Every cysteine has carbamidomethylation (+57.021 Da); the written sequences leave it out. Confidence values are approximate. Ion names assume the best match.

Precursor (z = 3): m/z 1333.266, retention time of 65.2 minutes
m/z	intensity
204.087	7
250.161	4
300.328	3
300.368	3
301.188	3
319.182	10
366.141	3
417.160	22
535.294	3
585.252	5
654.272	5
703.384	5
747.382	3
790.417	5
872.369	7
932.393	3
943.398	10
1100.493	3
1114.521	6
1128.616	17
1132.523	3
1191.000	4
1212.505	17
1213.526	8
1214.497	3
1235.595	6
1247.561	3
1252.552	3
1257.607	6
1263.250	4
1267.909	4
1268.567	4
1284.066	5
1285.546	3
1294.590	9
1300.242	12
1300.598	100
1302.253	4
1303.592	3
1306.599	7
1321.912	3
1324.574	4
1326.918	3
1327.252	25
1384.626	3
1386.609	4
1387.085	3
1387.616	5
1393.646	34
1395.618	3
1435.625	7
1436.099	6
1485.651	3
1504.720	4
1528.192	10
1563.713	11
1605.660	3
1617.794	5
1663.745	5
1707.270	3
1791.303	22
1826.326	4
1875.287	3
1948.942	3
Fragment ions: 535.294 is y5 | 703.384 is y7 +PA | 790.417 is y8 +S | 1128.616 is y12 | 1504.720 is y15 +CSE | 1617.794 is y16 +I | 1948.942 is y19 +AME | 1132.523 is y22^2 +EGE | 1393.646 is y27^2 | 1528.192 is y30^2 +PGD | 1563.713 is y31^2 +A | 1663.745 is y33^2 +AE | 1707.270 is y34^2 +S | 1791.303 is y36^2 +PA | 250.161 is b2 +SR[Label:13C(6)] | 417.160 is b3 +S[Phospho] | 585.252 is b5 +PA | 872.369 is b8 +SAE | 943.398 is b9 +A | 1212.505 is b12 +PGD | 932.393 is b18^2 | 1191.000 is b23^2 | 1384.626 is y27-H2O^2 | 319.182 is b3-H3PO4 | 654.272 is b6-H2O | 1114.521 is b12-H3PO4 | 1387.616 is b15-H3PO4 | 1386.609 is b27-H3PO4^2 | 1300.598 is prec-H3PO4^3 | 1327.252 is prec-H2O^3
Likeliest peptide: SR[Label:13C(6)]S[Phospho]PASAEAPGDSGER[Label:13C(6)]SEGEAMEICSEPVAASPAPAGER[Label:13C(6)]
Probability: 90%
Other contenders: -
Molecular formula: C138[13C]18H252N49O67PS2
Monoisotopic mass: 3996.7601 Da
Explained intensity: 70%
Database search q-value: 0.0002
Protein: Zinc finger protein 511 (ZNF511, Q8NB15)
Location: 183-221
Protein's organism: Homo sapiens
Observed mass: 3996.776 Da

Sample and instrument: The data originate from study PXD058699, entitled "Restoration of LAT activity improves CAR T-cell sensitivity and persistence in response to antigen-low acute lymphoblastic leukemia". The biological material was derived from Homo sapiens. The sample: strain: Jurkat (CD22BBz CAR clone) co-incubated with NALM6; material: cells; time: 15 min co-incubation; extract: phosphopeptides (TiO2 and Fe-NTA enrichment); fraction: high pH fraction 11. Protease: trypsin. Instrument and fragmentation method: Q Exactive HF-X, HCD.